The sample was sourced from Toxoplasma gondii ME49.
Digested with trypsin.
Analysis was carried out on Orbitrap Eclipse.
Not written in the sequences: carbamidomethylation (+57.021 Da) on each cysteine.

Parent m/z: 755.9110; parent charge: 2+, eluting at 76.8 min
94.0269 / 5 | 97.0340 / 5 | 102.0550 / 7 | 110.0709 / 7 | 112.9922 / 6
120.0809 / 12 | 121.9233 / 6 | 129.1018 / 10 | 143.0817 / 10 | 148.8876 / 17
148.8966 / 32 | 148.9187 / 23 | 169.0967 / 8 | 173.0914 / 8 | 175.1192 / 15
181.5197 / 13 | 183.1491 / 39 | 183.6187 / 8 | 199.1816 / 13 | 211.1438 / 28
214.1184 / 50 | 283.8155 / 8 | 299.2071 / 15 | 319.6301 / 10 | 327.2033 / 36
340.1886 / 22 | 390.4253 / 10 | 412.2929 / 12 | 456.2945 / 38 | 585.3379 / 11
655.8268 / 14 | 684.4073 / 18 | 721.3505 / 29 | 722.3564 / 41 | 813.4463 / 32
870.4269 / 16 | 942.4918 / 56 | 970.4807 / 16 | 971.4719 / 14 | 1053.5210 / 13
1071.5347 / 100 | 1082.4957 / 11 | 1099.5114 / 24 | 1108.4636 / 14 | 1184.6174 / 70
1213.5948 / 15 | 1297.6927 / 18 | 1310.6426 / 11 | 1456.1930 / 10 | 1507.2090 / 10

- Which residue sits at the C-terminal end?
  Arginine, symbol R.

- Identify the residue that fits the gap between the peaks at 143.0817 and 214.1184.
  Gap of 71.0367 observed, consistent with residue mass 71.0371 for alanine (A).

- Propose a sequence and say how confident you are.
  AAALLEEEVEPLAR
Match confidence: confident, 99%

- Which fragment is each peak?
  1071.5347 → y9+
1184.6174 → y10+
942.4918 → y8+
214.1184 → b3+
183.1491 → internal PL-CO
456.2945 → y4+
327.2033 → b4+
813.4463 → y7+
211.1438 → internal PL
340.1886 → internal EPL
684.4073 → y6+
1297.6927 → y11+
299.2071 → a4+
175.1192 → y1+
1053.5210 → y9-H2O+
585.3379 → y5+
143.0817 → b2+
102.0550 → imm. E

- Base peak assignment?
  The peak at m/z 1071.5347 comes from y9+, that is, the last 9 residues (EEEVEPLAR), charge 1+.

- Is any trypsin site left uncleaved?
  It has none.

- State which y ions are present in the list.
  y1, y4, y5, y6, y7, y8, y9, y10 and y11.